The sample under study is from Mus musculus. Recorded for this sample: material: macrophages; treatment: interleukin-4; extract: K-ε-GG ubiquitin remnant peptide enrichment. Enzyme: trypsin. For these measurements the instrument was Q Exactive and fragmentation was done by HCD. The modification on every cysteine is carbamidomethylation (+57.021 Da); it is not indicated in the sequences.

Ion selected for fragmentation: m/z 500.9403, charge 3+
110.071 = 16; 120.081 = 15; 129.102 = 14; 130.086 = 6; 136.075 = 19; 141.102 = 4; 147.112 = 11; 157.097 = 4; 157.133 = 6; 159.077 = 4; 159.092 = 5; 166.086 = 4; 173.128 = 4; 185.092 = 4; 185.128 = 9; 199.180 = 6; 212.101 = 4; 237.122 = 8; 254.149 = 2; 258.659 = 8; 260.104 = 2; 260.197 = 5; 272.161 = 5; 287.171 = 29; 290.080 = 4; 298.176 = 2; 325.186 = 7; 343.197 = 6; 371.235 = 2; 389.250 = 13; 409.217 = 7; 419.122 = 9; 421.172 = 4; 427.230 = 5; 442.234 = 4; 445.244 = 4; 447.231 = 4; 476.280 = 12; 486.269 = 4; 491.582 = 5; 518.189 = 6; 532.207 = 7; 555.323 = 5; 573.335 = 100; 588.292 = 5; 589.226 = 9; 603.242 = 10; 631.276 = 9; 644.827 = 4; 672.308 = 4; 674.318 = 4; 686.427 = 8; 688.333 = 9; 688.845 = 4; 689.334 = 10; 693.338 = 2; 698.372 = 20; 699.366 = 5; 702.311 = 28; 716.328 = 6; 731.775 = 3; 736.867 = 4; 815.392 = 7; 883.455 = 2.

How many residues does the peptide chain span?
12 residues in total.

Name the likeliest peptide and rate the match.
VCEEIAIIPSK[GG]K
Est. probability: 99%

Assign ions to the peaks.
y1-H2O 129.102 | y1-NH3 130.086 | y1 147.112 | int PS-CO 157.097 | int IA-CO 157.133 | int PS 185.092 | int IA 185.128 | b2 260.104 | y4++ 287.171 | int CE 290.080 | int IPS 298.176 | y2 389.250 | int PSK[GG]-H2O 409.217 | int CEE 419.122 | int PSK[GG] 427.230 | y3 476.280 | b4 518.189 | int CEEI 532.207 | y4-H2O 555.323 | y4 573.335 | b5 631.276 | a6 674.318 | y5 686.427 | b6 702.311 | b7 815.392

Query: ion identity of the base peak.
At m/z 573.335: y4, corresponding to the last 4 residues (PSKK), charge 1+.

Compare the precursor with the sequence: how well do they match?
Calculation gives m/z 500.9412, hence an error of -1.8 ppm.

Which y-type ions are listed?
y1, y2, y3, y4 and y5.